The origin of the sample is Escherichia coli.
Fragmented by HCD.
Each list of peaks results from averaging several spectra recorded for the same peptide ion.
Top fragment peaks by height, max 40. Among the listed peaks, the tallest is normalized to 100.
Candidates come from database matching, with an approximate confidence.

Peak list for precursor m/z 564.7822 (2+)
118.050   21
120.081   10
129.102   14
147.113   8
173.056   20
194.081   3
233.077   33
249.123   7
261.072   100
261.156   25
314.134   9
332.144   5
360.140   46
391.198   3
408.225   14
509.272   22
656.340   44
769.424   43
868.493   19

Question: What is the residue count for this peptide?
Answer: It has 9 residues.

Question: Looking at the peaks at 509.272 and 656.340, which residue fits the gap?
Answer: The match is phenylalanine (F): gap 147.068, residue mass 147.068.

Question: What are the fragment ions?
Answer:
261.072 b2
360.140 b3
656.340 y5
769.424 y6
233.077 a2
261.156 y2
509.272 y4
118.050 a1
868.493 y7
408.225 y3
129.102 y1-H2O
120.081 imm F
147.113 y1
249.123 internal-FT
332.144 a3
391.198 y3-NH3

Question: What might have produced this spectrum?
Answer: (+58.01)-SDVLFTFNK
Probability correct: 99%

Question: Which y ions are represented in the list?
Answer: y1, y2, y3, y4, y5, y6 and y7.

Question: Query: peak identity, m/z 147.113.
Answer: Peak m/z 147.113 -> y1: the last residue (K), charge 1+.